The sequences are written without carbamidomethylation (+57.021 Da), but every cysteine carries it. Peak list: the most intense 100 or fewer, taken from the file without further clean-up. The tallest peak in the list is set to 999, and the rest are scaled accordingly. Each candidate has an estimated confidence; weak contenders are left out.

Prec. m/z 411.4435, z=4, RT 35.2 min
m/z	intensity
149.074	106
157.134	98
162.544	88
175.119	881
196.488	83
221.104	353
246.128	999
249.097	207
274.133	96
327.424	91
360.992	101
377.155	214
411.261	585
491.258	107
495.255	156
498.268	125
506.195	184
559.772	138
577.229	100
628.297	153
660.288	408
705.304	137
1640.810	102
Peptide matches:
- MQQHEQALADCRR [good]
PTMs: only the fixed ones
Molecular formula: C64H107N25O22S2
Monoisotopic mass: 1641.7464 Da
Error: -0.9 ppm
Matched intensity: 52%
Bonds covered: 5 of 12
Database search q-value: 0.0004
Species: Homo sapiens
Precursor neutral mass: 1641.745 Da
Stretches of unproven order: M1-Q3, Q6-D10, C11-R12
Fragment ions: 246.128 = y3++, 175.119 = y1, 660.288 = y5-NH3, 495.255 = y8++, 628.297 = y10++, 559.772 = y9++, 491.258 = y3

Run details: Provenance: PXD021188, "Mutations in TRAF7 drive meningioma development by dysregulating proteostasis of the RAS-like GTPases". Sample: Homo sapiens. The study asks how loss of the E3 ubiquitin ligase TRAF7, mutated in meningioma, rewires the proteome of primary meningeal cells. These shotgun proteome runs likely compare TRAF7 knockdown (shTRAF7) with GFP control knockdown (shGFP), in triplicate. Tryptic digests of meningeal cells; about 3 µg peptides on an Ultimate 3000 RSLCnano with in-house C18 column and 140 min gradient, coupled to a Q Exactive HF; data-dependent top-16 acquisition, positive mode, HCD. The sample: material: primary meningeal cells; extract: tryptic digest, total proteome. The peptides result from digestion with trypsin. The peptides were measured on Q Exactive HF.